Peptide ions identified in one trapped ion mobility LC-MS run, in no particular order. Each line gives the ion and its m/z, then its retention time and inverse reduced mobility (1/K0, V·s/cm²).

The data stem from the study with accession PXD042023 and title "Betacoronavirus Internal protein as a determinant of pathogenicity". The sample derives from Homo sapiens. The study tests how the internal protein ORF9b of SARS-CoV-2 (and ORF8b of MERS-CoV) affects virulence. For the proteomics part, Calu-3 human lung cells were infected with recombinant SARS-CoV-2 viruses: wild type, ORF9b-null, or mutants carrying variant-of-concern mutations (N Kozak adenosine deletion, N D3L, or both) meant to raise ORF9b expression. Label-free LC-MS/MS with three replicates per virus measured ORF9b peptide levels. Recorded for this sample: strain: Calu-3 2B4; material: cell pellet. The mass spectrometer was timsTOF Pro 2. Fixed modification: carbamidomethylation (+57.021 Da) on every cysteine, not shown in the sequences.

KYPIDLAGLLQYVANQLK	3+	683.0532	57.4	0.852
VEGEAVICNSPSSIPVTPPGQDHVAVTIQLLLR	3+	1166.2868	50.5	1.176
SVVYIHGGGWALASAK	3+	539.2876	34.2	0.830
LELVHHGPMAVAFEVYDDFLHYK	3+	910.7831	51.1	1.144
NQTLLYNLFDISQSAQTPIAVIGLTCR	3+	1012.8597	56.9	1.056
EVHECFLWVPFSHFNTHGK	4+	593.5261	41.0	0.832
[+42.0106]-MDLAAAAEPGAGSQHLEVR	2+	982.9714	40.1	1.238
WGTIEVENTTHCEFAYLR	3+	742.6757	40.6	0.942
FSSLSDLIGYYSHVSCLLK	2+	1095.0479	53.5	1.356
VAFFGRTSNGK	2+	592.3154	47.4	0.921
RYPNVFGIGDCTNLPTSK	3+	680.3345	38.0	0.875
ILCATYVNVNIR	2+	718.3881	37.6	1.043
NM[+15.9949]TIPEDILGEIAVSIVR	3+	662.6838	56.6	0.926
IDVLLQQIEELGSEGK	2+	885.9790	50.0	1.140
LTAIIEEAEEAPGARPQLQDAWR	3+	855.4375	41.7	0.978
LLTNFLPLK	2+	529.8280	45.2	0.859
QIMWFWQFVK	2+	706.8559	53.7	0.980
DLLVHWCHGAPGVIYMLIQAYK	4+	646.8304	53.3	0.941
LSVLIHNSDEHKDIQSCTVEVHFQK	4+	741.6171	29.7	0.955
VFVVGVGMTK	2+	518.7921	34.4	0.868
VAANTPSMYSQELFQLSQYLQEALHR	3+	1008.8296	55.7	1.169
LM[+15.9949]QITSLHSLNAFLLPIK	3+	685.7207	48.6	0.920